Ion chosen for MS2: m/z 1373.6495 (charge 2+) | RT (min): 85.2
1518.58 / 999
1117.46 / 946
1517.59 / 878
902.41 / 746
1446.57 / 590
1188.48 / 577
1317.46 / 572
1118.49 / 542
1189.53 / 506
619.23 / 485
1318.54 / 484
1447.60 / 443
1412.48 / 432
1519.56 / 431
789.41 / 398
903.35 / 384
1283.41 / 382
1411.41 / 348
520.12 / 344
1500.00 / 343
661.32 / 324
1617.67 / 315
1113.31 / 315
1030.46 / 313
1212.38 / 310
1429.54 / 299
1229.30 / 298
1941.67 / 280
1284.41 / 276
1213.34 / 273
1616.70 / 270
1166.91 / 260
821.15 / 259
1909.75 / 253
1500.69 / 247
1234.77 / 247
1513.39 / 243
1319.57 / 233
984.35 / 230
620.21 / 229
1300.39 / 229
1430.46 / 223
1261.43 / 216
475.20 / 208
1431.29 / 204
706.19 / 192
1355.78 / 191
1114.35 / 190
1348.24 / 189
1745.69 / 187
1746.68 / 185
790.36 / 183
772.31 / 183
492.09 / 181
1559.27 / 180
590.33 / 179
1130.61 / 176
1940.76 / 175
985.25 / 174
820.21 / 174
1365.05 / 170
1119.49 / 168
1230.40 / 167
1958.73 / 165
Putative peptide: QFGGFVSDYEVAEEASQLQADLAGSK [0.99]
Mass error: +2.7 ppm
Backbone bonds with an ion: 13 of 25
Observed mass: 2745.284 Da
Order taken from the database: Q1-Y9, L22-K26
Identified fragments:
1518.58 / 999 = y15+ isotope
1117.46 / 946 = y11+
1517.59 / 878 = y15+
902.41 / 746 = y9+
1446.57 / 590 = y14+
1188.48 / 577 = y12+
1317.46 / 572 = y13+
1118.49 / 542 = y11+ isotope
1189.53 / 506 = y12+ isotope
619.23 / 485 = b6-NH3+
1318.54 / 484 = y13+ isotope
1447.60 / 443 = y14+ isotope
1412.48 / 432 = b13-NH3+
1519.56 / 431 = unknown
789.41 / 398 = y8+
903.35 / 384 = y9+ isotope
1283.41 / 382 = b12-NH3+
1411.41 / 348 = unknown
520.12 / 344 = b5-NH3+
1500.00 / 343 = unknown
661.32 / 324 = y7+
1617.67 / 315 = y16+ isotope
1113.31 / 315 = b10-NH3+
1030.46 / 313 = y10+
1212.38 / 310 = b11-NH3+
1429.54 / 299 = b13+
1229.30 / 298 = b11+
1941.67 / 280 = unknown
1284.41 / 276 = b12-NH3+ isotope
1213.34 / 273 = b11-NH3+ isotope
1616.70 / 270 = y16+
1166.91 / 260 = unknown
821.15 / 259 = b8-NH3+
1909.75 / 253 = unknown
1500.69 / 247 = y15-NH3+
1234.77 / 247 = unknown
1513.39 / 243 = unknown
1319.57 / 233 = unknown
984.35 / 230 = b9-NH3+
620.21 / 229 = b6-NH3+ isotope
1300.39 / 229 = b12+
1430.46 / 223 = b13+ isotope
1261.43 / 216 = unknown
475.20 / 208 = y5+
1431.29 / 204 = unknown
706.19 / 192 = b7-NH3+
1355.78 / 191 = unknown
1114.35 / 190 = b10-NH3+ isotope
1348.24 / 189 = unknown
1745.69 / 187 = y17+
1746.68 / 185 = y17+ isotope
790.36 / 183 = y8+ isotope
772.31 / 183 = y8-NH3+
492.09 / 181 = unknown
1559.27 / 180 = unknown
590.33 / 179 = y6+
1130.61 / 176 = unknown
1940.76 / 175 = b18-NH3+
985.25 / 174 = b9-NH3+ isotope
820.21 / 174 = b8-H2O+
1365.05 / 170 = unknown
1119.49 / 168 = unknown
1230.40 / 167 = b11+ isotope
1958.73 / 165 = unknown

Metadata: Proteolysis was carried out with trypsin. Fragmentation used: CID. MS2 resolution: low (0.5 m/z tolerance).